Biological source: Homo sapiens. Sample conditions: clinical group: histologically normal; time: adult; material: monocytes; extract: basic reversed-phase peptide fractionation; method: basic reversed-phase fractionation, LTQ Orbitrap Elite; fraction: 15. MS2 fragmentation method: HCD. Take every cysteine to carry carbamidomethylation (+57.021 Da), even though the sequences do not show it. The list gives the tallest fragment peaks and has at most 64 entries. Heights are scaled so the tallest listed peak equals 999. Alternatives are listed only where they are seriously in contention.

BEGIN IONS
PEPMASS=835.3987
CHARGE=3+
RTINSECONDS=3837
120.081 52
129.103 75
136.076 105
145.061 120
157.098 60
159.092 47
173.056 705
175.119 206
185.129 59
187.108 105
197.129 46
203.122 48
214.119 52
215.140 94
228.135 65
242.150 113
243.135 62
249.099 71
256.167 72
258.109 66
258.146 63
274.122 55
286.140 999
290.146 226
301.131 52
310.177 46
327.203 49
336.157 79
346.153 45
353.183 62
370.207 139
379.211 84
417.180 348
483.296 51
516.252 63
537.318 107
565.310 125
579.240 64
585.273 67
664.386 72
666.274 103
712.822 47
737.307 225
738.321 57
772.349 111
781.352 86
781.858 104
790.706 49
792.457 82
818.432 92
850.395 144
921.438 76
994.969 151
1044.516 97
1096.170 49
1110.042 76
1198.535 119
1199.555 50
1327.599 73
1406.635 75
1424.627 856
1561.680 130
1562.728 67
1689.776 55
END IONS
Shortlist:
#1 [Carbamyl]-ELMVSVLQHPEGGYAIASSSDDR (99%)
Chemical formula: C105H166N30O39S; Precursor mass error: +3.7 ppm; Backbone bonds with an ion: 16 of 22; Protein: Ubiquitin-like modifier-activating enzyme ATG7 (ATG7, O95352); Protein positions: 589-611; Taxon: Homo sapiens
Annotation:
ion	m/z
immonium Y	136.076
a1	145.061
b1	173.056
y1	175.119
int. AI	185.129
int. VS	187.108
int. LQ	242.150
int. AIA	256.167
a2	258.146
b2	286.140
y2	290.146
int. LQH	379.211
b3	417.180
b4	516.252
y5	579.240
b5-H2O	585.273
y6	666.274
y14++	712.822
y7	737.307
y15-H2O++	772.349
y15++	781.352
y15++ 13C	781.858
y8	850.395
y9	921.438
y19++	994.969
y20++	1044.516
y21++	1110.042
y12	1198.535
y13	1327.599
y14-H2O	1406.635
y14	1424.627
y15	1561.680
y16	1689.776